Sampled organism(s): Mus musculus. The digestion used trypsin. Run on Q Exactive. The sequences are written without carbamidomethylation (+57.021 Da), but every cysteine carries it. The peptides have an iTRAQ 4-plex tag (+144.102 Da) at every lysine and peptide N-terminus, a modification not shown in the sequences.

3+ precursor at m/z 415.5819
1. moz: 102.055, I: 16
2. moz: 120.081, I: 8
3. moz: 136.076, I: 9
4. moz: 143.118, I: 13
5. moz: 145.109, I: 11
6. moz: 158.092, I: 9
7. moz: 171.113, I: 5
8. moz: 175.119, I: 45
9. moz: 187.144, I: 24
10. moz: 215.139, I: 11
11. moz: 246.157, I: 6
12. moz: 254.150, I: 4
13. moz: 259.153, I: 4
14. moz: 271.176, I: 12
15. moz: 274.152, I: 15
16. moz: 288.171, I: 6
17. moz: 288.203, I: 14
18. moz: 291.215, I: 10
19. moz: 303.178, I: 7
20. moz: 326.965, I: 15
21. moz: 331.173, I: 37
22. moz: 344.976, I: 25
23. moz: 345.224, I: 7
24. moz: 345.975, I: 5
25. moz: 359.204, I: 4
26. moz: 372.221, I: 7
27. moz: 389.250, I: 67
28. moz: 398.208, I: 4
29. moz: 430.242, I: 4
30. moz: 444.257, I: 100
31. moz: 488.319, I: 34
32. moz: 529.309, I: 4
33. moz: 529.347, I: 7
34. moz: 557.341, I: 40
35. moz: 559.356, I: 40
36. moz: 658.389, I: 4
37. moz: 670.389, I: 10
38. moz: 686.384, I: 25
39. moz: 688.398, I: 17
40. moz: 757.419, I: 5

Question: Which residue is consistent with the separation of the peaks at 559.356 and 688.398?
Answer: Gap of 129.042 observed, consistent with residue mass 129.043 for glutamate (E).

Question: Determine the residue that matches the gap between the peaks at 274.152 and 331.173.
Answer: A residue mass of 57.021, that of glycine (G), matches the observed gap of 57.021.

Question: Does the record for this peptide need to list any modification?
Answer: No, there is none to report.

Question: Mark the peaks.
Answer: 102.055 imm. E, 143.118 internal GI-CO, 145.109 tag ion, 158.092 y1-NH3, 171.113 internal GI, 175.119 y1, 187.144 internal TI-CO, 215.139 internal TI, 246.157 a1, 271.176 y2-NH3, 274.152 b1, 288.203 y2, 303.178 a2, 331.173 b2, 372.221 y3-NH3, 389.250 y3, 444.257 b3, 488.319 y4, 529.347 a4, 557.341 b4, 559.356 y5, 658.389 a5, 670.389 y6-H2O, 686.384 b5, 688.398 y6, 757.419 b6

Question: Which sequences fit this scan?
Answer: EGILEAVTIR [99%]

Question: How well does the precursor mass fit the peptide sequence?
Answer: Calculation gives m/z 415.5825, hence an error of -1.5 ppm.

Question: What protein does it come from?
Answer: Cilia- and flagella-associated protein 45 (Cfap45, Q9D9U9), residues 136 to 145.

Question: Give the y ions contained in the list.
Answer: y1, y2, y3, y4, y5 and y6.

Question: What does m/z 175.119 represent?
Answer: At m/z 175.119 the ion is y1, which denotes the last residue (R), charge 1+.